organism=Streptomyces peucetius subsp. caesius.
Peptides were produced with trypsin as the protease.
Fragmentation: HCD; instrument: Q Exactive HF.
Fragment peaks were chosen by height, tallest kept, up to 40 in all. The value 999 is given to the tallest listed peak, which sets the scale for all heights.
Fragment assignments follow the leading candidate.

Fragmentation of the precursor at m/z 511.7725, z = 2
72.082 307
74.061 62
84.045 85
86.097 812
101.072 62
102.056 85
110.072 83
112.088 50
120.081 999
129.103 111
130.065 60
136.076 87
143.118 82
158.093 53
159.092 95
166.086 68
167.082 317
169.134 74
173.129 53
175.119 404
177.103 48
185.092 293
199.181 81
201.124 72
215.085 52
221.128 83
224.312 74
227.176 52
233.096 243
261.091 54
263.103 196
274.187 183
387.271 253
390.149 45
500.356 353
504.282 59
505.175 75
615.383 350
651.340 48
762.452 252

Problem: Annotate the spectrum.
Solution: y1+ +R at 175.119 | y2+ +V at 274.187 | y3+ +L at 387.271 | y4+ +L at 500.356 | y5+ +D at 615.383 | y6+ +F at 762.452 | b2+ +EM at 261.091 | y1-NH3+ at 158.093 | b3-H2O+ at 390.149 | b4-H2O+ at 505.175 | a1+ at 102.056 | a2+ at 233.096 | internal LL-CO at 199.181 | internal LL at 227.176 | internal FD at 263.103 | immonium V at 72.082 | immonium E-H2O at 84.045 | immonium L/I at 86.097 | immonium R-NH3 at 112.088 | immonium F at 120.081

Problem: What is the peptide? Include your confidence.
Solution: EMFDLLVR
Probability correct: 99%

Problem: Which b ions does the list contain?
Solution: b2.

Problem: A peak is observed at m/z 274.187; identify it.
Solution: The peak at m/z 274.187 is y2+: the last 2 residues (VR), charge 1+.

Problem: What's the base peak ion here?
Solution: The ion observed at m/z 120.081 is immonium F. It represents the immonium ion of phenylalanine.

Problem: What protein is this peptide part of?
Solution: 2-isopropylmalate synthase (leuA, A0ABY6I4Y8), residues 77 to 84.